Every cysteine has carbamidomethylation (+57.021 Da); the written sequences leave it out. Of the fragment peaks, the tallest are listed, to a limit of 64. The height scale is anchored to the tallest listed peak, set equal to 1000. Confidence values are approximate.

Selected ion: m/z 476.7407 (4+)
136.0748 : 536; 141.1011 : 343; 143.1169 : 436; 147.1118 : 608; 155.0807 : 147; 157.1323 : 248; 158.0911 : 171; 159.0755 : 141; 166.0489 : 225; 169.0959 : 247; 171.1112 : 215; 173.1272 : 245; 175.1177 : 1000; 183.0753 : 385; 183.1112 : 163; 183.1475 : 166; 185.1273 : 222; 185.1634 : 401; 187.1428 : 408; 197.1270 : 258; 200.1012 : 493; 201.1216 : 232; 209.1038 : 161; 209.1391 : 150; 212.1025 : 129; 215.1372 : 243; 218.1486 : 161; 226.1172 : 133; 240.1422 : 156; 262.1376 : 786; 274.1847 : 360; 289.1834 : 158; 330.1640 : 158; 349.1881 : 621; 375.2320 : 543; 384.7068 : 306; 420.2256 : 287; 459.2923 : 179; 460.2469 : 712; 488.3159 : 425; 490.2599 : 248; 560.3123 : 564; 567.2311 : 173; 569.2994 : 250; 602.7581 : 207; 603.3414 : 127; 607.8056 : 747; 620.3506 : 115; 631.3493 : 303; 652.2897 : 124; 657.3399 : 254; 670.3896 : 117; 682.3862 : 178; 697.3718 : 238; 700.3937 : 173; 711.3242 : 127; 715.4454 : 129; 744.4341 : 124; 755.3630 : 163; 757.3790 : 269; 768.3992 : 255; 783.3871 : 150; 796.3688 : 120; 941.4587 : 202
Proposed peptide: AQLGLDEHVNCAHAVAAK
How sure: 90%
Alternatives: none in contention
Molecular formula: C80H130N26O26S
Mass error: -1.7 ppm
Explained intensity: 15%
Protein: Peptidase M20 dimerisation domain-containing protein (PHATRDRAFT_15083, B7G6X1)
Species: Phaeodactylum tricornutum
Precursor neutral mass: 1902.934 Da
Order taken from the database: A1-Q2, G4-L5, D6-V9, N10-H13, A14-V15
Interpreted peaks: 147.1118 = y1, 200.1012 = b2, 183.0753 = b2-NH3, 201.1216 = y2-NH3, 941.4587 = y9, 459.2923 = y5, 218.1486 = y2, 289.1834 = y3, 711.3242 = y13 2+, 796.3688 = y15 2+

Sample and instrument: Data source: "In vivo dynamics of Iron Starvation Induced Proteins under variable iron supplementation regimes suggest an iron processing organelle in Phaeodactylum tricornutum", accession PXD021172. The sample was obtained from Phaeodactylum tricornutum. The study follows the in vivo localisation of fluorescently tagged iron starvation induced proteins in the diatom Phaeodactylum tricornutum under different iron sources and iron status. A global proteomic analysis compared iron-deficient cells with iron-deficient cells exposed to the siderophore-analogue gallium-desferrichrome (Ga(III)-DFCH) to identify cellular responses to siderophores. Sample conditions: material: cells. The peptides result from digestion with trypsin. Data acquired on Q Exactive Plus.